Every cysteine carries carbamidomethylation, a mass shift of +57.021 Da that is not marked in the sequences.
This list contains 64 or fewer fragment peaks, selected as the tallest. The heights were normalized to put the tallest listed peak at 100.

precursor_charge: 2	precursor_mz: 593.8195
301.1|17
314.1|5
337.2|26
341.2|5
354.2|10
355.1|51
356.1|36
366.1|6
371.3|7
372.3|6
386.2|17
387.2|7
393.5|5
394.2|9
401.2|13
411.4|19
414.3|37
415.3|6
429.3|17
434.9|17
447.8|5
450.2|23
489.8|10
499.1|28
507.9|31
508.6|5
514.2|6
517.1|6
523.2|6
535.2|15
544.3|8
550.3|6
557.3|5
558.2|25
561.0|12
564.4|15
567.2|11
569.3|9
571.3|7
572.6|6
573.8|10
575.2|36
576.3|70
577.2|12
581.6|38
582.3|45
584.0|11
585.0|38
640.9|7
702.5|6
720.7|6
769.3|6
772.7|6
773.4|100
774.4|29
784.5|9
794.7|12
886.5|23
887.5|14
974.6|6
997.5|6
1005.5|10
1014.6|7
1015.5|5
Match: TAQIPDVDLSK (90%)
PTMs: none
Chemical formula: C51H87N13O19
Calculated monoisotopic mass: 1185.6241 Da
Precursor error: +0.3 ppm
Protein: phosphoglucomutase (alpha-D-glucose-1,6-bisphosphate-dependent) (KP509_23G070000, A0A8T2S3I0)
Protein's organism: Ceratopteris richardii
Measured neutral mass: 1185.624 Da
Order taken from the database: T1-A2, P5-K11
Peak labels: 301.1 is b3; 386.2 is a4; 414.3 is b4; 415.3 is b4 M+1; 507.9 is y9++; 544.3 is y5-NH3; 585.0 is precursor-H2O++; 773.4 is y7; 774.4 is y7 M+1; 886.5 is y8; 887.5 is y8 M+1; 997.5 is y9-NH3; 1014.6 is y9; 1015.5 is y9 M+1

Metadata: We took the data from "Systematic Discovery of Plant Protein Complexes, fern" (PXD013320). organism=Ceratopteris richardii. Experimental condition: run type: fraction series; material: frond extract; extract: native extract, size exclusion chromatography. The protease here was trypsin. Instrument | Orbitrap Fusion. Fragment masses are of low resolution, good to about 0.5 m/z.